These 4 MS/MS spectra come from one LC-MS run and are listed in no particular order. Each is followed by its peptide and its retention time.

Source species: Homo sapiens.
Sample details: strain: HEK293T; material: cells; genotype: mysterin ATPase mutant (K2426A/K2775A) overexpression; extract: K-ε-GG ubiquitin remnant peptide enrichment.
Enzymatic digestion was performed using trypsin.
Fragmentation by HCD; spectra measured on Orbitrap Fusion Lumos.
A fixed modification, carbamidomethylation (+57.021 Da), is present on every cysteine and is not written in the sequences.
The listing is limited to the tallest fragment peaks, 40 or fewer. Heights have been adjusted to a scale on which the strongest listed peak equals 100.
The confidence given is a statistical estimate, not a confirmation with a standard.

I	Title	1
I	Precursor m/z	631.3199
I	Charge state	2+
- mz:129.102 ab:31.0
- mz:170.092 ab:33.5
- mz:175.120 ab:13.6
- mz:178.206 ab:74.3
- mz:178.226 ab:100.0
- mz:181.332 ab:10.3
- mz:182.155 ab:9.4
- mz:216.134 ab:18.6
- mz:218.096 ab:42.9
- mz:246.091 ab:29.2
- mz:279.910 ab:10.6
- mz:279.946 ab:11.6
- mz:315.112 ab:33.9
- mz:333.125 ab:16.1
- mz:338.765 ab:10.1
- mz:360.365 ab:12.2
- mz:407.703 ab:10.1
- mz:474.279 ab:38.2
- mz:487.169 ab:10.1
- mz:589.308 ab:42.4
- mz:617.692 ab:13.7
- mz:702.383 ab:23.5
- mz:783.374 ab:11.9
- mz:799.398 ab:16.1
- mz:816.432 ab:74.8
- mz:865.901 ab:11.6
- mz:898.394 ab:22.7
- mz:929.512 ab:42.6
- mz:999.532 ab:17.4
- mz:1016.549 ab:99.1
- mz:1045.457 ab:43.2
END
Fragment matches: 175.120: y1 | 474.279: y3 | 589.308: y4 | 702.383: y5 | 816.432: y6 | 929.512: y7 | 1016.549: y8 | 246.091: b2 | 333.125: b3 | 799.398: y6-NH3 | 999.532: y8-NH3 | 315.112: b3-H2O | 218.096: a2
Proposed sequence: NMSLNIDGK[+114.0429]R
Estimated probability: 99%
Elution time: 47.1 minutes

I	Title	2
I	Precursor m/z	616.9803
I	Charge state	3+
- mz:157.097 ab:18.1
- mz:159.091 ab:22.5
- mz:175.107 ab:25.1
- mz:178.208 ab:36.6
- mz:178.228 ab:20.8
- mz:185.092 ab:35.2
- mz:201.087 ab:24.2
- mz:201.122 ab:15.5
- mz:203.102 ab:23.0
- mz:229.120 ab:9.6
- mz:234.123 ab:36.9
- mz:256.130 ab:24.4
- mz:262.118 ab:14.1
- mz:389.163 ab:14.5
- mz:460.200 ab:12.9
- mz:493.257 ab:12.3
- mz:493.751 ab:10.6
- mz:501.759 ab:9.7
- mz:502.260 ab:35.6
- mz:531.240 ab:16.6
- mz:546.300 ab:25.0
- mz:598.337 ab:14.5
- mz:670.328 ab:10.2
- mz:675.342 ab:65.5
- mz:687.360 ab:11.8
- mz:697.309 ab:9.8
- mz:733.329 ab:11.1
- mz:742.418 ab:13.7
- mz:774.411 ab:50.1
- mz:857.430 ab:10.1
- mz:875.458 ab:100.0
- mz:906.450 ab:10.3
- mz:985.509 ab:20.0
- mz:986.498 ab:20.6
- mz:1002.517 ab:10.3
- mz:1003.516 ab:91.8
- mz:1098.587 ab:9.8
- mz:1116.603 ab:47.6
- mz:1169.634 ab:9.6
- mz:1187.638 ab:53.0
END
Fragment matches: 546.300: y3 | 675.342: y4 | 774.411: y5 | 875.458: y6 | 1003.516: y7 | 502.260: y7++ | 1116.603: y8 | 1187.638: y9 | 687.360: y10++ | 203.102: b2 | 733.329: b7 | 985.509: y7-H2O | 986.498: y7-NH3 | 493.257: y7-H2O++ | 493.751: y7-NH3++ | 1098.587: y8-H2O | 1169.634: y9-H2O | 185.092: b2-H2O | 256.130: b3-H2O | 175.107: a2 | 201.122: internal TV | 229.120: internal VE | 389.163: internal AMW | 460.200: internal AAMW | 159.091: immonium W
Proposed sequence: TTAAMWALQTVEK[+114.0429]ER
Estimated probability: 99%
Elution time: 72.3 minutes

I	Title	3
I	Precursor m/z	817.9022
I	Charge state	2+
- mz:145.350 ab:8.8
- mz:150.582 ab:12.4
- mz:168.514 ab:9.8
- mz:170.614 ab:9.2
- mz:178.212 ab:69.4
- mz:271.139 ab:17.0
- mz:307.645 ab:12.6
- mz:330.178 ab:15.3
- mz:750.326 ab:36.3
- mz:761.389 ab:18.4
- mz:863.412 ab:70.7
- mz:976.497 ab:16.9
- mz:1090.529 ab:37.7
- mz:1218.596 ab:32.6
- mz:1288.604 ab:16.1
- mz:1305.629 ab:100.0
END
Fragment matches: 750.326: y6 | 863.412: y7 | 976.497: y8 | 1090.529: y9 | 1218.596: y10 | 1305.629: y11 | 330.178: b2 | 1288.604: y11-NH3
Proposed sequence: SK[+114.0429]SQNILSTEEER
Estimated probability: 99%
Elution time: 43.1 minutes

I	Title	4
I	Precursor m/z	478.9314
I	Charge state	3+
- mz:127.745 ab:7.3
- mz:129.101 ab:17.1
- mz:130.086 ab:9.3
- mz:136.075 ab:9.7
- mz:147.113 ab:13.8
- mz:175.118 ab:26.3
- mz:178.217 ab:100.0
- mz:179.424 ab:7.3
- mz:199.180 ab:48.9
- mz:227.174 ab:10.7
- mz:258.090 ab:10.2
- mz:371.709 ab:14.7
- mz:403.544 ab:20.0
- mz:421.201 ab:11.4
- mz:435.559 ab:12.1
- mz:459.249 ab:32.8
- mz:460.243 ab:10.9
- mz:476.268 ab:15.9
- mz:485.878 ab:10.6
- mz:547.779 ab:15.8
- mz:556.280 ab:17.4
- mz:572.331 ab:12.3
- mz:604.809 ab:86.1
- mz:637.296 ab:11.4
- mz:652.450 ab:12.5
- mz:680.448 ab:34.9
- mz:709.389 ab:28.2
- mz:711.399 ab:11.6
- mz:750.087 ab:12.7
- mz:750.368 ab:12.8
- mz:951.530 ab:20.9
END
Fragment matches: 175.118: y1 | 459.249: y3 | 572.331: y4 | 709.389: y5 | 951.530: y6 | 476.268: y6++ | 556.280: y7++ | 604.809: y8++ | 403.544: y8+++ | 227.174: b2 | 547.779: y7-NH3++ | 199.180: a2 | 258.090: internal PC | 750.368: internal PCK[+114.0429]HI
Proposed sequence: ILPCK[+114.0429]HIFHR
Estimated probability: 99%
Elution time: 42.6 minutes